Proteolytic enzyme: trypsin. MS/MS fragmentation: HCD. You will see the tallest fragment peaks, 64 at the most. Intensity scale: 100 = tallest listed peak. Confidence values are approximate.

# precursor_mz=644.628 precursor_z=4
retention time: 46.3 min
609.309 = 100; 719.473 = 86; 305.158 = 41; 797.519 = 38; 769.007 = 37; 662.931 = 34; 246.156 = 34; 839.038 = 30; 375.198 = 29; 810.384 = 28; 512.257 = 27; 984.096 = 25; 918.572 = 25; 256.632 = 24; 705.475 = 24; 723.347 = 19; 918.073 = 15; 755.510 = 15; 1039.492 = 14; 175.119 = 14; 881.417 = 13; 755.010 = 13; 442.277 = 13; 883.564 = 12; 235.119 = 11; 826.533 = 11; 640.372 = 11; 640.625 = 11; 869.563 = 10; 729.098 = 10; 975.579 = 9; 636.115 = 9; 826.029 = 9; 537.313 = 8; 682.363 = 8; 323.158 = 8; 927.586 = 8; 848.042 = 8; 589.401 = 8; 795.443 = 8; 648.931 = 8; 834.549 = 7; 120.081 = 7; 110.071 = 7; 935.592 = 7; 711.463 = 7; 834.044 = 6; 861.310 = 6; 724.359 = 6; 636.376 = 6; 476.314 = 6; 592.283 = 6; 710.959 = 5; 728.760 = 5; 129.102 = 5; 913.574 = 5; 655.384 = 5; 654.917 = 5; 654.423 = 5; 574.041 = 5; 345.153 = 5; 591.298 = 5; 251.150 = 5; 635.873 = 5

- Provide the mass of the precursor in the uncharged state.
  A neutral mass of 2574.483 Da follows from (m/z − 1.00728) × 4.

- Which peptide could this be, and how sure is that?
  KVRGLQLRLLFLVGTASNPHEAR
Estimated probability: 0.99

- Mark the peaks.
  * 175.119 = y1+
* 246.156 = y2+
* 375.198 = y3+
* 512.257 = y4+
* 256.632 = y4++
* 609.309 = y5+
* 305.158 = y5++
* 723.347 = y6+
* 810.384 = y7+
* 881.417 = y8+
* 1039.492 = y10+
* 476.314 = b8++
* 589.401 = b10++
* 662.931 = b11++
* 719.473 = b12++
* 769.007 = b13++
* 797.519 = b14++
* 848.042 = b15++
* 883.564 = b16++
* 984.096 = b18++
* 591.298 = y5-H2O+
* 592.283 = y5-NH3+
* 654.423 = b11-NH3++
* 710.959 = b12-NH3++
* 839.038 = b15-H2O++
* 918.073 = b17-H2O++
* 975.579 = b18-NH3++
* 640.372 = precursor-NH3++++
* 235.119 = int PH
* 110.071 = H immonium
* 120.081 = F immonium
* 640.625 = precursor-NH3++++ isotope
* 711.463 = b12-NH3++ isotope
* 918.572 = b17-H2O++ isotope

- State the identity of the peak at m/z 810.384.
  At m/z 810.384: y7+, corresponding to the last 7 residues (SNPHEAR), charge 1+.

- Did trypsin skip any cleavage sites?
  3 altogether: after K1, R3 and R8.